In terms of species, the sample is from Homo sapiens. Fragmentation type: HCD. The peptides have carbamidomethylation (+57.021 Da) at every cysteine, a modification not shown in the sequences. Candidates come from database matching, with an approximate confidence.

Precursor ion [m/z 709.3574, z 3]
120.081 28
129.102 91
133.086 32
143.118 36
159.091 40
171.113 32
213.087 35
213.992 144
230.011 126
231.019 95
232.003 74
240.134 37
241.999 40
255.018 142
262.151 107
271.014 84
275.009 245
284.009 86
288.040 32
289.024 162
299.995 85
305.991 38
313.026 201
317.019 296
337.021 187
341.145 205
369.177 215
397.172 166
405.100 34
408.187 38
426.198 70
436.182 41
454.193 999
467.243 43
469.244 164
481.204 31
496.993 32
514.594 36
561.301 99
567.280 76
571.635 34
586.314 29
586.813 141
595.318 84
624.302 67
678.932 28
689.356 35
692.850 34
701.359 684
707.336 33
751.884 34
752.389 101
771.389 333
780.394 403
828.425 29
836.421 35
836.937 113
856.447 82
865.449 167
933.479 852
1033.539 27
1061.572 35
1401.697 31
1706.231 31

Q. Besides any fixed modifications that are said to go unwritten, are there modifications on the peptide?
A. Yes, as follows: cyclisation to pyroglutamate on the N-terminus.

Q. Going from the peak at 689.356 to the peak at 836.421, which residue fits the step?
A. The gap is 147.065, which matches phenylalanine (F), residue mass 147.068.

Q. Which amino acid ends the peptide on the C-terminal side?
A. Arginine, symbol R.

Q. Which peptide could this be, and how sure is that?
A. [Gln->pyro-Glu]-QGDLGLGTPDQKPFQGLESR
Match probability: 99%

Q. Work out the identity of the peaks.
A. 262.15 y2 +SR, 561.30 y5 +GLE, 689.36 y6 +Q, 836.42 y7 +F, 933.48 y8 +P, 467.24 y8²⁺, 1061.57 y9 +K, 595.32 y10²⁺ +Q, 1401.70 y12 +PD, 701.36 y12²⁺, 751.88 y13²⁺ +T, 780.39 y14²⁺ +G, 836.94 y15²⁺ +L, 865.45 y16²⁺ +G, 397.17 b4, 454.19 b5 +G, 567.28 b6 +L, 624.30 b7 +G, 586.31 y10-H2O²⁺, 586.81 y10-NH3²⁺, 692.85 y12-NH3²⁺, 771.39 y14-H2O²⁺, 828.43 y15-NH3²⁺, 856.45 y16-H2O²⁺, 436.18 b5-H2O, 707.34 b8-H2O, 369.18 a4, 426.20 a5, 143.12 LG-CO internal, 171.11 LG internal, 213.09 PD internal, 341.15 PDQ internal, 120.08 Imm-F

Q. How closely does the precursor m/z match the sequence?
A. Error +3.0 ppm vs. calculated m/z 709.3553.

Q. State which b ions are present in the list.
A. b4, b5, b6 and b7.

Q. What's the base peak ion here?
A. The ion at m/z 454.193 is b5, corresponding to the first 5 residues (QGDLG), charge 1+.

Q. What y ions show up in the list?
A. y2, y5, y6, y7, y8, y9, y10, y12, y13, y14, y15 and y16.